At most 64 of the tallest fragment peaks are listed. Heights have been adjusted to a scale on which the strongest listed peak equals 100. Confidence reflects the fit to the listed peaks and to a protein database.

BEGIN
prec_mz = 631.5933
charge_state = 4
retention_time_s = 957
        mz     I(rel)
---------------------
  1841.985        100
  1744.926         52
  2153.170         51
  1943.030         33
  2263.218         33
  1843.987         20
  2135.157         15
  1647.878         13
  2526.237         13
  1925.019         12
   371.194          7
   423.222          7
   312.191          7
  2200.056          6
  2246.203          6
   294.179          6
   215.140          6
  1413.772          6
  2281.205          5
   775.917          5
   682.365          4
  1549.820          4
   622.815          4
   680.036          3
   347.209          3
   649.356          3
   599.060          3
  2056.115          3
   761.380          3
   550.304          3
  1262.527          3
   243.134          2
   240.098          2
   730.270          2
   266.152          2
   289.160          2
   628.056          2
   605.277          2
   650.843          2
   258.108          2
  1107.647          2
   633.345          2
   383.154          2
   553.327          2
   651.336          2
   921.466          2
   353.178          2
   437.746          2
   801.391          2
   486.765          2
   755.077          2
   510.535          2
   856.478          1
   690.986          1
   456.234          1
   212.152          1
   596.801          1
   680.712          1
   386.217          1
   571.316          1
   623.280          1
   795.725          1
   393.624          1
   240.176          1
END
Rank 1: LEQPLTPPPHIVRPLTEEETAR
Confidence: 0.99
Lower-ranked matches: n/a
Mods: none
Formula: C112H183N31O35
Precursor error: -2.1 ppm
Bond coverage: 11 of 21
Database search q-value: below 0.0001
Protein: Organic solvent tolerance-like N-terminal domain-containing protein (Amuc_0678, B2UPY0)
Species: Akkermansia muciniphila
Fragment matches: a2 (215.140), internal EQ-H2O (240.098), b2 (243.134), internal EQ (258.108), internal PLT-H2O (294.179), internal PLT (312.191), y3 (347.209), b3-H2O (353.178), b3 (371.194), y11^2 (650.843), b6 (682.365), y13^2 (775.917), y12 (1413.772), y14 (1647.878), y15 (1744.926), y16 (1841.985), y17-H2O (1925.019), y17 (1943.030), y18 (2056.115), y19-H2O (2135.157), y19 (2153.170), y20-H2O (2263.218), y20 (2281.205)

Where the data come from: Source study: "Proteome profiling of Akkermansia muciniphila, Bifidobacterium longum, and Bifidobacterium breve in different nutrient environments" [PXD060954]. The sample was obtained from Akkermansia muciniphila ATCC BAA-835. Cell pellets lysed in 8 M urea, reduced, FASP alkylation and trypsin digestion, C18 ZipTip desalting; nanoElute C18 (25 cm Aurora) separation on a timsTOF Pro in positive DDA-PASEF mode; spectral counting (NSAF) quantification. Conditions of this sample: strain: ATCC BAA-835; treatment: monoculture; medium: BHI base medium; material: cell pellet; time: 24 h. Protease used: trypsin. Tandem mass spectra were obtained on timsTOF Pro.